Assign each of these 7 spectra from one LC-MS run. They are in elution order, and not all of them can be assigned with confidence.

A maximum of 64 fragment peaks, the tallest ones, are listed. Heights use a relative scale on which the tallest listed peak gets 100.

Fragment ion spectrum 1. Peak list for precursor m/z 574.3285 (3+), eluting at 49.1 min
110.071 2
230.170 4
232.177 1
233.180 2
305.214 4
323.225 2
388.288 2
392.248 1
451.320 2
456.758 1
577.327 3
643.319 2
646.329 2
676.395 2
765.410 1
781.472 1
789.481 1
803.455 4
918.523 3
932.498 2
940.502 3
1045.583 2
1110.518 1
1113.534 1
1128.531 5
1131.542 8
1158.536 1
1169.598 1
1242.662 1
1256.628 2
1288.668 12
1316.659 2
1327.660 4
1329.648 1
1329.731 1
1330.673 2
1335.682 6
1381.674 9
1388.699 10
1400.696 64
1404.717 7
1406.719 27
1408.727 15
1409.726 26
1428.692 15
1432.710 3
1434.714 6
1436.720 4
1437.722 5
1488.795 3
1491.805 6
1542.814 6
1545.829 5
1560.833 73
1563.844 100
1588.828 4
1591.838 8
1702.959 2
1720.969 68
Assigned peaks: y1 +K(tmtpro) = 451.320, y5 = 781.472, y6 +E(na) = 932.498, y7 +L = 1045.583, y10 +GQV = 1329.731, b1 +(tmtpro)-S = 392.248, b3 +GQ = 577.327, b4 +V = 676.395, b5 +L = 789.481, b6 +E(na) = 940.502, p = 1720.969, whole tag = 305.214
Assignment: (tmtpro)-SGQVLEVSGSK(tmtpro) with a sodium ion in place of a proton (+21.982 Da) (unlocalised) 40% or none of these 60%

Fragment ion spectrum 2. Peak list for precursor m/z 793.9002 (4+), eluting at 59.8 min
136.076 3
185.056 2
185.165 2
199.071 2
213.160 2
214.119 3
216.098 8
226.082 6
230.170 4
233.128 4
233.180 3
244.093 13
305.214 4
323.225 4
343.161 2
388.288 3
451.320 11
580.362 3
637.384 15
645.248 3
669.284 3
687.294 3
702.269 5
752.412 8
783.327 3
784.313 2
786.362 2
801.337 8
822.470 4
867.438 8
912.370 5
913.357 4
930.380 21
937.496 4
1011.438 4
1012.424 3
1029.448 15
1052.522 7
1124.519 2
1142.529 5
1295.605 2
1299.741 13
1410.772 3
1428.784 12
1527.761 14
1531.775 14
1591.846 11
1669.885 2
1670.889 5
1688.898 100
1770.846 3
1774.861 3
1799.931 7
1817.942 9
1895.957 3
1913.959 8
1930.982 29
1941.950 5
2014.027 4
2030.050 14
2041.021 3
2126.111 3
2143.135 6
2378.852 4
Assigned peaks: y1 +K(tmtpro) = 451.320, y2 +E = 580.362, y3 +G = 637.384, y4 +D = 752.412, y5 +D = 867.438, y6 +K(tmtpro) = 1299.741, y7 +E = 1428.784, y8 +Y = 1591.846, y9 +P = 1688.898, y10 +E = 1817.942, b2 +NE = 244.093, b7 = 645.248, b8 +G = 702.269, b9 +V = 801.337, b10 +E = 930.380, b11 +V = 1029.448, b12 +L = 1142.529, y7-H2O = 1410.772, y9-H2O = 1670.889, y10-H2O = 1799.931, y11-H2O = 1913.959, y12-NH3 = 2014.027, y13-H2O = 2126.111, b2-H2O = 226.082, b9-H2O = 783.327, b9-NH3 = 784.313, b10-H2O = 912.370, b10-NH3 = 913.357, b11-H2O = 1011.438, b11-NH3 = 1012.424, b12-H2O = 1124.519, a2 = 216.098, internal-VL-CO = 185.165, internal-VL = 213.160, internal-VN = 214.119, internal-VNE = 343.161, internal-PYEK(tmtpro) = 822.470, internal-PYEK(tmtpro)D = 937.496, internal-PYEK(tmtpro)DD = 1052.522, Y immonium = 136.076, whole tag = 305.214
Assignment: NETGGGEGVEVLVNEPYEK(tmtpro)DDGEK(tmtpro) 99%
From protein: Phosphatidylinositol transfer protein alpha isoform (Pitpna, P16446)
Order not fixed by the main ion series: N1-E2, T3-E7, V13-N14

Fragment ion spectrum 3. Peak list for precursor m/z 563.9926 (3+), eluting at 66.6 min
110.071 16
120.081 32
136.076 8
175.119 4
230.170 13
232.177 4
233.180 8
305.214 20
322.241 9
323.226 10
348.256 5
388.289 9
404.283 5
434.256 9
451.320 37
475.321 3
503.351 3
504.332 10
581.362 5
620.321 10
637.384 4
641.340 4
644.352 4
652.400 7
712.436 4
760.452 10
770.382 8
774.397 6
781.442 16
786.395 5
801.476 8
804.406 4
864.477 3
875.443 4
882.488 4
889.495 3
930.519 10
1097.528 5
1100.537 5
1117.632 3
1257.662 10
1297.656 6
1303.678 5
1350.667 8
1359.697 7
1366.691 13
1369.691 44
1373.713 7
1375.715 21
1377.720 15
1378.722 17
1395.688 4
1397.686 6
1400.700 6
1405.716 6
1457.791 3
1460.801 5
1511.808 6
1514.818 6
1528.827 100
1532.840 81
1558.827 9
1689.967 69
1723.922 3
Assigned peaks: none made
Assignment: unknown

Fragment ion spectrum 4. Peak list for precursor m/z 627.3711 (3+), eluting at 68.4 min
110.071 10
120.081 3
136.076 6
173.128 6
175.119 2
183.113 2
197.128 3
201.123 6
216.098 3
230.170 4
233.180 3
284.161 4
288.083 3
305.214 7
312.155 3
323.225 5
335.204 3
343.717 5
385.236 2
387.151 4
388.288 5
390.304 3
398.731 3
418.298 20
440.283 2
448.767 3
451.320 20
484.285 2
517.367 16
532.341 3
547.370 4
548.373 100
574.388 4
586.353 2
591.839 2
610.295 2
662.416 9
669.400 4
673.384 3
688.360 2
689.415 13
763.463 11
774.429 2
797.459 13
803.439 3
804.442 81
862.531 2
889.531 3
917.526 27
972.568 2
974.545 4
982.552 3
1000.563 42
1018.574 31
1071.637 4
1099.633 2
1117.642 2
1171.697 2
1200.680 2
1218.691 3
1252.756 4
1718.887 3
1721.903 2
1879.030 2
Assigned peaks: y1 +K(tmtpro) = 451.320, y2 +P = 548.373, y3 +N = 662.416, y4 +T = 763.463, y5 +V = 862.531, b1 +(tmtpro)-I = 418.298, b2 +V = 517.367, b3 +G = 574.388, b4 +D = 689.415, b5 +D = 804.442, b6 +L = 917.526, b7 +T = 1018.574, b8 +V = 1117.642, b9 +T = 1218.691, b7-H2O = 1000.563, b8-H2O = 1099.633, b9-H2O = 1200.680, a1 = 390.304, a6 = 889.531, internal-TV-CO = 173.128, internal-TV-H2O = 183.113, internal-TV = 201.123, internal-TN = 216.098, internal-GDD = 288.083, internal-VGDD = 387.151, whole tag = 305.214
Assignment: (tmtpro)-IVGDDLTVTNPK(tmtpro) 99%
Order not fixed by the main ion series: none

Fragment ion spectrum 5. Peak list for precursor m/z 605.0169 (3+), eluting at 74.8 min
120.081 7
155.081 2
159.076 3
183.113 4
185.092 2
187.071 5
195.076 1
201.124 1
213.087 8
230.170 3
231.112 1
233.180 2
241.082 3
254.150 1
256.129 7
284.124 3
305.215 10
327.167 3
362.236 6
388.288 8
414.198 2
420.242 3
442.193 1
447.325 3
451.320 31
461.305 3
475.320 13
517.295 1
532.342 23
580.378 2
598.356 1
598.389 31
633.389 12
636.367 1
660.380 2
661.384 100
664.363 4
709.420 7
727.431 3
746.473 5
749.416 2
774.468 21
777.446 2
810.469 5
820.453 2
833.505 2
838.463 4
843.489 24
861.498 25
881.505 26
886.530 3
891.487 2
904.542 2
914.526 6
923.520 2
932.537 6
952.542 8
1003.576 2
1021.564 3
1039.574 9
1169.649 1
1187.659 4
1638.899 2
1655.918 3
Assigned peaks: y1 +K(tmtpro) = 451.320, y2 +F = 598.389, y3 +E = 727.431, y4 +T(-h2o) = 810.469, y5 +A = 881.505, y6 +A = 952.542, y7 +S = 1039.574, b1 +(tmtpro)-G = 362.236, b2 +L = 475.320, b3 +G = 532.342, b4 +E = 661.384, b5 +I = 774.468, b6 +S = 861.498, b7 +A = 932.537, b8 +A = 1003.576, y2-H2O = 580.378, y3-H2O = 709.420, y7-H2O = 1021.564, b6-H2O = 843.489, b7-H2O = 914.526, a2 = 447.325, a4 = 633.389, a5 = 746.473, a6 = 833.505, a7 = 904.542, internal-AT(-h2o) = 155.081, internal-SA = 159.076, internal-IS-H2O = 183.113, internal-T(-h2o)E-CO = 185.092, internal-GE = 187.071, internal-T(-h2o)E-H2O = 195.076, internal-IS = 201.124, internal-T(-h2o)E = 213.087, internal-AT(-h2o)E = 284.124, F immonium = 120.081, whole tag = 305.215
Assignment: (tmtpro)-GLGEISAAT(-h2o)EFK(tmtpro) 85% or (tmtpro)-GLGEISAATE(-h2o)FK(tmtpro) 5%
Positional isomers that this scan does not fully resolve.
From protein: Neural cell adhesion molecule 1 (Ncam1, P13596)
Order not fixed by the main ion series: none

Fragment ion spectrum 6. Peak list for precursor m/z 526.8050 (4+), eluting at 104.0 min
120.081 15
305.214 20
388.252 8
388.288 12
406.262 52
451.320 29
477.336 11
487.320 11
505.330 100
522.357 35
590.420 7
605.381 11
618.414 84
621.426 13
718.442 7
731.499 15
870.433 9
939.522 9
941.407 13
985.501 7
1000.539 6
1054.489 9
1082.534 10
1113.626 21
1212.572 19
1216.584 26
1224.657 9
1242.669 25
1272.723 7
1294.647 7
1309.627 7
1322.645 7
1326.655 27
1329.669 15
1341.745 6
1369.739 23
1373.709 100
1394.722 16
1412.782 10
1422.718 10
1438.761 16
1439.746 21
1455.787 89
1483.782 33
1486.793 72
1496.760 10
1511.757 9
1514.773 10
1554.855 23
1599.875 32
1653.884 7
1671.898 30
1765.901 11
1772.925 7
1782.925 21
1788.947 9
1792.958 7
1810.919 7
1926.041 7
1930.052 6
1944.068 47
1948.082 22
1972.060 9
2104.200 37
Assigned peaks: none made
Assignment: unidentified

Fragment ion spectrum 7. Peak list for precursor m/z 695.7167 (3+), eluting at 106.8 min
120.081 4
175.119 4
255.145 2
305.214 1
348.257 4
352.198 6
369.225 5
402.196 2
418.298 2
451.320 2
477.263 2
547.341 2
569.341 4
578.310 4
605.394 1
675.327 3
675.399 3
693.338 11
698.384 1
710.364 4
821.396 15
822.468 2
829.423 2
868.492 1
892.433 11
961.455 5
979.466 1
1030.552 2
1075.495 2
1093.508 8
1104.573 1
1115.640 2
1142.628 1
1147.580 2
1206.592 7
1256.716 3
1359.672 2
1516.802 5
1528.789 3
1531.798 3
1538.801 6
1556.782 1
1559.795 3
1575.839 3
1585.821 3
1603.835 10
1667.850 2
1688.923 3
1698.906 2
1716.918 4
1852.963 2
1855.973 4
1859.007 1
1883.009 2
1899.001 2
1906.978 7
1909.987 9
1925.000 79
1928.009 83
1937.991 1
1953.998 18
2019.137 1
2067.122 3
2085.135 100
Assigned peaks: none made
Assignment: unassigned

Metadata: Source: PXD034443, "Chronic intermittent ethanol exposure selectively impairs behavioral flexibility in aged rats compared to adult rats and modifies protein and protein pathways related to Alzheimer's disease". Derived from Rattus norvegicus. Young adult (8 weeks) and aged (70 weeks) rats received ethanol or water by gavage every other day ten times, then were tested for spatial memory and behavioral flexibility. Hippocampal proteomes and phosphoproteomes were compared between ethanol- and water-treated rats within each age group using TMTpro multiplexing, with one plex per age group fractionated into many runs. Sample conditions: material: hippocampus; time: aged (70 weeks old at start); tmt mix: ethanol gavage and water gavage rats; fraction: 3. Digestion: trypsin. Instrument = Q Exactive HF.